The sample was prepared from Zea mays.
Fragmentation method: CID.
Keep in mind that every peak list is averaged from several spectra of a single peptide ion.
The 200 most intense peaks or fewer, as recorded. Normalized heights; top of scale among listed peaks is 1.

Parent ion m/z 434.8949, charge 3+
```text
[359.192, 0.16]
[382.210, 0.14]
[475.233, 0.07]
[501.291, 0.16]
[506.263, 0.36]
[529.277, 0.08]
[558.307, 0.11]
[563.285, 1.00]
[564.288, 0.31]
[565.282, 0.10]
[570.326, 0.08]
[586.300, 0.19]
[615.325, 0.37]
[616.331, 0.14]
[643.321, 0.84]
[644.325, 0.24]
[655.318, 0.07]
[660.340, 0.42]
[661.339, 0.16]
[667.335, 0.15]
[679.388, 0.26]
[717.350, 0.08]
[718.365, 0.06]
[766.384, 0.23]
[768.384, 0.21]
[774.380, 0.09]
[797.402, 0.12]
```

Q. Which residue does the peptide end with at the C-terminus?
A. R (arginine).

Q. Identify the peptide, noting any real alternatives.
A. GRPAFGGPGFSPR
Match confidence: 99%
Could also be: none

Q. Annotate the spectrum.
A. 563.285 = y5, 643.321 = b7, 660.340 = y6, 615.325 = a7, 506.263 = y4, 564.288 = y5 isotope, 644.325 = b7 isotope, 586.300 = b6, 501.291 = a5, 661.339 = y6 isotope, 359.192 = y3, 616.331 = a7 isotope, 382.210 = b4, 797.402 = b9, 558.307 = a6, 565.282 = y5 2nd isotope, 774.380 = y8, 717.350 = y7, 529.277 = b5, 718.365 = y7 isotope

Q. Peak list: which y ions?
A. y3, y4, y5, y6, y7 and y8.

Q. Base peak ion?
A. The ion y5 gives the peak at m/z 563.285; it corresponds to the last 5 residues (GFSPR), charge 1+.

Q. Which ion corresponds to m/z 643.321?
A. The ion observed at m/z 643.321 is b7. It represents the first 7 residues (GRPAFGG), charge 1+.

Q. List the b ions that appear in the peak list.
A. b4, b5, b6, b7 and b9.